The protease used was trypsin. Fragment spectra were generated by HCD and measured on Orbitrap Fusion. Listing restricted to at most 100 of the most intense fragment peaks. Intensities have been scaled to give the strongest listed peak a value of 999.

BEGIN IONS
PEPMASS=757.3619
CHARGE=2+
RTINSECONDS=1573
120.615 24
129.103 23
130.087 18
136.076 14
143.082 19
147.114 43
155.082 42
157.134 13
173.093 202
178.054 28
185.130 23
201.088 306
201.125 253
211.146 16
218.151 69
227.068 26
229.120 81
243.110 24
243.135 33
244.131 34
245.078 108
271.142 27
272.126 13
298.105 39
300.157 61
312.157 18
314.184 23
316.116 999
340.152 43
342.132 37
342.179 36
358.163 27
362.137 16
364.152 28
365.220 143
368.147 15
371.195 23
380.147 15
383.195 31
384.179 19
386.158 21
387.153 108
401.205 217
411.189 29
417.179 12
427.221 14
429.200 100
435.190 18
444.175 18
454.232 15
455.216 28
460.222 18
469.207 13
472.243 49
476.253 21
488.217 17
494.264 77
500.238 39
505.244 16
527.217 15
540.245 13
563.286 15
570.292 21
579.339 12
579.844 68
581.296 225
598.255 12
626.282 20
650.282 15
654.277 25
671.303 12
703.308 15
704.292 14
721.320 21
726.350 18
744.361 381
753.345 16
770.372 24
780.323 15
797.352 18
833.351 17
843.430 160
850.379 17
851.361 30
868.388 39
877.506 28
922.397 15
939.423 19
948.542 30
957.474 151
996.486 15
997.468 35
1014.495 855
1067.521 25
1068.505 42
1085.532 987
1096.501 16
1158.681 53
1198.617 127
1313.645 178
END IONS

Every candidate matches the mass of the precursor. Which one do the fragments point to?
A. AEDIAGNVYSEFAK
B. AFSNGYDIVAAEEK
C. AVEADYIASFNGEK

A
For the b and y ions, the match counts are 18 for A, 2 for B and 4 for C.

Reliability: 99%
Peak annotations:
129.103: y(1)-H2O+
130.087: y(1)-NH3+
136.076: imm(Y)
147.114: y(1)+
157.134: int(IA-CO)
173.093: a(2)+
185.130: int(IA)
201.088: b(2)+
201.125: y(2)-NH3+
218.151: y(2)+
227.068: int(ED-H2O)
229.120: int(DI)
243.110: int(AGN)
245.078: int(ED)
271.142: int(GNV)
298.105: b(3)-H2O+
300.157: int(DIA)
316.116: b(3)+
340.152: int(EDI-H2O)
342.179: int(AGNV)
358.163: int(EDI)
362.137: int(YSE-H2O)
364.152: int(SEF)
365.220: y(3)+
380.147: int(YSE)
401.205: a(4)+
411.189: b(4)-H2O+
429.200: b(4)+
435.190: int(SEFA)
472.243: a(5)+
476.253: y(4)-H2O+
494.264: y(4)+
500.238: b(5)+
527.217: int(YSEF)
563.286: y(5)-H2O+
581.296: y(5)+
654.277: b(7)-NH3+
671.303: b(7)+
726.350: y(6)-H2O+
744.361: y(6)+
753.345: b(8)-NH3+
770.372: b(8)+
843.430: y(7)+
957.474: y(8)+
996.486: y(9)-H2O+
997.468: y(9)-NH3+
1014.495: y(9)+
1067.521: y(10)-H2O+
1068.505: y(10)-NH3+
1085.532: y(10)+
1198.617: y(11)+
1313.645: y(12)+